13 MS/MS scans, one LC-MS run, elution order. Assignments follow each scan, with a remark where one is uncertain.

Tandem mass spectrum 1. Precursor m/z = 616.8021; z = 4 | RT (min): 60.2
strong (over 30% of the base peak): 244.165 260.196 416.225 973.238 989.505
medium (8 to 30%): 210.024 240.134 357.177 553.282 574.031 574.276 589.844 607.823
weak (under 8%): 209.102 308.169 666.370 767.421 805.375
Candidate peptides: {"VAHAHQPHAC[Carbamidomethyl]GTVGC[Carbamidomethyl]LTLHPGSR at M+1": "weak"}
Neutral mass: 2463.179 Da (M+1 peak)
Peak labels: 416.225 y(4), 553.282 y(5), 666.370 y(6), 767.421 y(7), 308.169 b(3)

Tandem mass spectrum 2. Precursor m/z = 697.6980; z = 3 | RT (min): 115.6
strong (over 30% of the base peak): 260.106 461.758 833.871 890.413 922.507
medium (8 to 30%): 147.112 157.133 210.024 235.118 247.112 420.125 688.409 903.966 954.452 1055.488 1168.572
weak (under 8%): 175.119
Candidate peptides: {"MQFKDEYLIPHAAGVKDK at M+1": "strong"}
PTMs: none
Chemical formula: C95H148N24O27S
Monoisotopic mass: 2089.0666 Da
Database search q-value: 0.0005
From protein: Uncharacterized protein (PP_5643, A0A140FWJ5)
Residues: 159-176
Neutral mass: 2090.072 Da (M+1 peak)
Peak labels: 147.112 y(1), 922.507 y(9), 461.758 y(9)++, 260.106 b(2), 1055.488 b(8), 1168.572 b(9), 235.118 internal-PH

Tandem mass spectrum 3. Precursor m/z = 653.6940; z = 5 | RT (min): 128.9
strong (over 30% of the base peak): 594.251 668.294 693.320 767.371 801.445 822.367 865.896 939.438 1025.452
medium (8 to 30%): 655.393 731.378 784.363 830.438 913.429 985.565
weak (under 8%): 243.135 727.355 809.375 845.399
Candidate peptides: {"RPPDSDVSSEDAEFYDGDHGLKDLESPER at M+2": "strong"}
PTMs: none
Chemical formula: C137H204N38O55
Monoisotopic mass: 3261.4334 Da
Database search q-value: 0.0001
From protein: RNA polymerase sigma factor (rpoE, Q88MZ1)
Residues: 93-121
Neutral mass: 3263.434 Da (M+2 peak)
Peak labels: 845.399 y(7), 784.363 y(14)++, 865.896 y(15)++, 939.438 y(16)++, 693.320 y(18)+++, 668.294 b(6), 767.371 b(7), 243.135 internal-LE

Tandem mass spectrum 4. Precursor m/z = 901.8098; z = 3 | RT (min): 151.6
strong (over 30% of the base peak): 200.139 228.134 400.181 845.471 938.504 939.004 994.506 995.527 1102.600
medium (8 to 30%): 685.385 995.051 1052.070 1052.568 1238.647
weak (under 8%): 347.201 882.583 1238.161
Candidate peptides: {"NLGDVTNLANDVLQLKPHAAGVDTAR at M+1": "strong"}
PTMs: none
Chemical formula: C115H192N36O39
Monoisotopic mass: 2701.4147 Da
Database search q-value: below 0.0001
Neutral mass: 2702.408 Da (M+1 peak)
Peak labels: 347.201 y(3), 994.506 y(10), 938.504 y(18)++, 995.051 y(19)++, 1052.070 y(20)++, 1102.600 y(21)++, 1238.161 y(24)++, 228.134 b(2), 400.181 b(4), 200.139 a(2), 939.004 y(18)++ 13C, 1052.568 y(20)++ 13C

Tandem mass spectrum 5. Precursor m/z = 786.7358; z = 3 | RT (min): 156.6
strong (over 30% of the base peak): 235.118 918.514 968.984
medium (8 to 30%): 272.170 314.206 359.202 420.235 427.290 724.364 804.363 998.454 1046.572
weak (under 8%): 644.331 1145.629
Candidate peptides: {"GKPHPLMLEEILGHC[Carbamidomethyl]GVEPSR at M+2": "strong"}
PTMs: carbamidomethylation on C15
Chemical formula: C102H166N30O30S2
Monoisotopic mass: 2355.1828 Da
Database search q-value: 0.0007
From protein: Hydrolase, haloacid dehalogenase-like family (PP_1907, Q88LM3)
Residues: 142-162
Neutral mass: 2357.186 Da (M+2 peak)
Peak labels: 359.202 y(3), 644.331 y(6), 804.363 y(7), 998.454 y(9), 968.984 y(17)++, 724.364 y(19)+++, 420.235 b(4), 235.118 internal-PH

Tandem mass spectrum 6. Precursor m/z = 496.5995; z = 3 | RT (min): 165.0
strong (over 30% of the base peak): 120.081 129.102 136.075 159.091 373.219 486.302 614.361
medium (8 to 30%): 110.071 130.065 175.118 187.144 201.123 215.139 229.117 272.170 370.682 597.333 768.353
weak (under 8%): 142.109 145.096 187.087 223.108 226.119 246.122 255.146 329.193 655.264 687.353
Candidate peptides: {"DKWGISWQITPR at M+1": "weak", "DKWGLSWQITPR at M+1": "weak"}
Neutral mass: 1486.777 Da (M+1 peak)
Peak labels (first sequence): 175.118 y(1), 272.170 y(2), 373.219 y(3), 486.302 y(4), 614.361 y(5), 687.353 b(6), 255.146 y(2)-NH3, 597.333 y(5)-NH3, 226.119 b(2)-H2O, 159.091 immonium W

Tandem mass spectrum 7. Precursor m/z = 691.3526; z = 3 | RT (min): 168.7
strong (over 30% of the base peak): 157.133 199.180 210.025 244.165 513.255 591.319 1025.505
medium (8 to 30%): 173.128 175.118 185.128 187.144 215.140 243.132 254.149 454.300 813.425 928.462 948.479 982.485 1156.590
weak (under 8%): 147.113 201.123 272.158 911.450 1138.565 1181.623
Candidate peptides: {"AISVGFTLEQPDC[Carbamidomethyl]QAPLPK at M+1": "moderate", "AISVGFTLEQ[Deamidated]PDC[Carbamidomethyl]QAPLPK": "very weak"}
From protein: Bacterial virulence domain-containing protein (PP_1201, Q88NK6)
Residues: 140-158
Neutral mass: 2071.036 Da (M+1 peak)
Peak labels (first sequence): 147.113 y(1), 244.165 y(2), 454.300 y(4), 813.425 y(7), 928.462 y(8), 1025.505 y(9), 513.255 y(9)++, 185.128 b(2), 272.158 b(3), 254.149 b(3)-H2O, 157.133 a(2), 173.128 internal-IS-CO, 187.144 internal-TL-CO, 201.123 internal-IS, 215.140 internal-TL, 243.132 internal-LE

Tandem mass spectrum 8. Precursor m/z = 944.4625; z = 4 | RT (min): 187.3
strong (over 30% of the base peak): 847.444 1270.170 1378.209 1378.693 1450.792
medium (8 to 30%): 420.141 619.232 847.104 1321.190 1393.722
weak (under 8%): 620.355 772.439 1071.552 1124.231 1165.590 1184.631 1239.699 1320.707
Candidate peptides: {"C[Carbamidomethyl]MQQALSTVDTPIDYLN[Deamidated]THGTSTPVGDVAEIKGVR": "very weak", "C[Carbamidomethyl]MQQALSTVDTPIDYLNTHGTSTPVGDVAEIKGVR at M+1": "very weak"}
Neutral mass: 3773.821 Da
Peak labels (first sequence): 1239.699 y(12), 620.355 y(12)++, 1165.590 y(22)++, 847.444 y(24)+++, 1321.190 y(25)++, 1378.693 y(26)++, 420.141 b(3), 619.232 b(5)

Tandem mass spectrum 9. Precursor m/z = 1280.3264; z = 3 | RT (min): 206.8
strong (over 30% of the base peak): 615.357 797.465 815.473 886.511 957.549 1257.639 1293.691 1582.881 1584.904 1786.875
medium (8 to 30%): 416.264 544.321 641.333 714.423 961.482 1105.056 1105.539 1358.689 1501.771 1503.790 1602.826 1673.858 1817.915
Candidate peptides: {"KIWVGNVPVGGDAPIAVQSMTNTDTNDVAATVAQIQR at M+2": "strong"}
PTMs: none
Chemical formula: C165H270N48O55S
Monoisotopic mass: 3835.9527 Da
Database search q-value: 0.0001
From protein: 4-hydroxy-3-methylbut-2-en-1-yl diphosphate synthase (flavodoxin) (ispG, Q88PJ7)
Residues: 14-50
Neutral mass: 3837.957 Da (M+2 peak)
Peak labels: 416.264 y(3), 544.321 y(4), 615.357 y(5), 714.423 y(6), 815.473 y(7), 886.511 y(8), 957.549 y(9), 1501.771 y(14), 1602.826 y(15), 1817.915 y(17), 797.465 b(7), 1293.691 b(13)

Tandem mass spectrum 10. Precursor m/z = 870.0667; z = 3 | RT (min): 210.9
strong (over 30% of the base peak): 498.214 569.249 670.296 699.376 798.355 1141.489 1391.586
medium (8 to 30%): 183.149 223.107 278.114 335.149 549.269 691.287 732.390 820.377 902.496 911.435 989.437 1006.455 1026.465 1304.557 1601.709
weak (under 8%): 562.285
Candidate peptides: {"TAYNVGVDWPISYDDLQTAYC[Carbamidomethyl]R at M+1": "weak", "TAYNVGVDWPLSYDDLQTAYC[Carbamidomethyl]R at M+1": "weak"}
Neutral mass: 2607.178 Da (M+1 peak)
Peak labels (first sequence): 335.149 y(2), 498.214 y(3), 569.249 y(4), 670.296 y(5), 798.355 y(6), 911.435 y(7), 1026.465 y(8), 1141.489 y(9), 1304.557 y(10), 1391.586 y(11), 1601.709 y(13), 549.269 b(5), 820.377 b(8), 1006.455 b(9), 989.437 b(9)-NH3, 278.114 internal-YN, 691.287 internal-PISYDD

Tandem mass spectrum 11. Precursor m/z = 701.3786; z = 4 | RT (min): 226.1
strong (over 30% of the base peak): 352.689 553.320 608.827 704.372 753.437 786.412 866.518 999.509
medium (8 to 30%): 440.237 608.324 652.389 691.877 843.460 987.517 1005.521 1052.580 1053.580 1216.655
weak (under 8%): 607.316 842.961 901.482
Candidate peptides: {"VGESLREVEPDDLVKFGLIPEFVGR at M+2": "weak"}
Neutral mass: 2801.485 Da (M+2 peak)
Peak labels: 607.316 y(5), 704.372 y(6), 352.689 y(6)++, 999.509 b(9), 608.324 y(5) 13C

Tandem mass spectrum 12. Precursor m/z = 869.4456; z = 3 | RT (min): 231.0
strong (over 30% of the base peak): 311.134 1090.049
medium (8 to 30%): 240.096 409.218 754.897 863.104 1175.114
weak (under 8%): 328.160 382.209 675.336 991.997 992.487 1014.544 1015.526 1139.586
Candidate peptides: {"QQAVPVMLMSALGAEQDRISGFTR at M+1": "weak"}
Neutral mass: 2605.315 Da (M+1 peak)
Peak labels: 991.997 y(18)++, 1090.049 y(20)++, 1139.586 y(21)++, 1175.114 y(22)++, 328.160 b(3), 240.096 b(2)-NH3, 311.134 b(3)-NH3, 409.218 b(4)-H2O, 863.104 precursor-H2O+++

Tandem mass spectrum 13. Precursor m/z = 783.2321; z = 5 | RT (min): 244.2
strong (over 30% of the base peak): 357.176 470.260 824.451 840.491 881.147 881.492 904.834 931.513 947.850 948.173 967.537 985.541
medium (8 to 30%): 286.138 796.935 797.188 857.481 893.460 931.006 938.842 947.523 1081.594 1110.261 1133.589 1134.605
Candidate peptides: {"GLDALLSGPSVSALEEQAVKIDQKELQHLPVELVQR at M+2": "very weak", "GLDALLSGPSVSALEEQAVKIDQKELQHLPVEVIQR at M+2": "very weak"}
Neutral mass: 3911.124 Da (M+2 peak)
Peak labels (first sequence): 840.491 y(7), 967.537 y(25)+++, 286.138 b(3), 357.176 b(4), 470.260 b(5), 824.451 b(9)

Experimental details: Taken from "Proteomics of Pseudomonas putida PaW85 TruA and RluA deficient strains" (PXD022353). Sampled organism(s): Pseudomonas putida KT2440. Sample details: strain: PaW85 (KT2440 isogenic); material: whole cells; genotype: wild type; medium: M9 glucose + casamino acids; time: mid-log phase. Cleavage enzyme: trypsin. Instrument = LTQ Orbitrap XL.